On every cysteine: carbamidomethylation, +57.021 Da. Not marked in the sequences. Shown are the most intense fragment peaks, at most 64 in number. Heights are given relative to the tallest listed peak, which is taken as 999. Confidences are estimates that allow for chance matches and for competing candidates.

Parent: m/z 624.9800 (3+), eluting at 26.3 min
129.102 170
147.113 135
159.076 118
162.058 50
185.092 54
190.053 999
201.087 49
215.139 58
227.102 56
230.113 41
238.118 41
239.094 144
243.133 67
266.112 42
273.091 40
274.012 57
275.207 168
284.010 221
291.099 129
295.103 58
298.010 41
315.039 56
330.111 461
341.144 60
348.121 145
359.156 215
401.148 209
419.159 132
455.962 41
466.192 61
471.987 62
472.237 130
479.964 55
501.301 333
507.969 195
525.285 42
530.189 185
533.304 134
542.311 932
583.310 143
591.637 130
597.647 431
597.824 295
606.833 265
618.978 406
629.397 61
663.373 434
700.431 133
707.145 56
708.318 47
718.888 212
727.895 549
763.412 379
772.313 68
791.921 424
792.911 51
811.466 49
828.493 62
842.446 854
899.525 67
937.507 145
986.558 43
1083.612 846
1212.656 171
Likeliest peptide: [Acetyl]-M[Oxidation]TGAEIEPSAQAKPEKK
Match confidence: 90%
Other candidates: -
Modified residues: acetylation on the N-terminus and oxidation on M1 | Elemental formula: C79H133N21O29S | Mass error: -6.2 ppm | Intensity explained: 82% | Bond coverage: 15 of 16 | Source protein: G-protein coupled receptor-associated sorting protein 2 (GPRASP2, Q96D09) | Protein's organism: Homo sapiens | Observed mass: 1871.918 Da | Order not fixed by the main ion series: P14-E15
Fragment assignments: y1-H2O at 129.102, y1 at 147.113, internal TG at 159.076, a1 at 162.058, internal PS at 185.092, b1 at 190.053, internal AE at 201.087, internal EI-CO at 215.139, b2-CH4SO at 227.102, internal TGA at 230.113, internal EI at 243.133, b2-H2O at 273.091, y2 at 275.207, b2 at 291.099, b3-H2O at 330.111, b3 at 348.121, internal TGAE at 359.156, b4-H2O at 401.148, b4 at 419.159, y4 at 501.301, b5-H2O at 530.189, y10-H2O 2+ at 533.304, y10 2+ at 542.311, y11-H2O 2+ at 597.824, y11 2+ at 606.833, p-H2O 3+ at 618.978, y5 at 629.397, y12 2+ at 663.373, y6 at 700.431, y13-H2O 2+ at 718.888, y13 2+ at 727.895, y14 2+ at 763.412, b7-H2O at 772.313, y15 2+ at 791.921, y7-NH3 at 811.466, y7 at 828.493, y16 2+ at 842.446, y8 at 899.525, y9 at 986.558, y10 at 1083.612, y11 at 1212.656

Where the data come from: Organism of origin: Homo sapiens. Enzyme: trypsin. The experiment used HCD for fragmentation.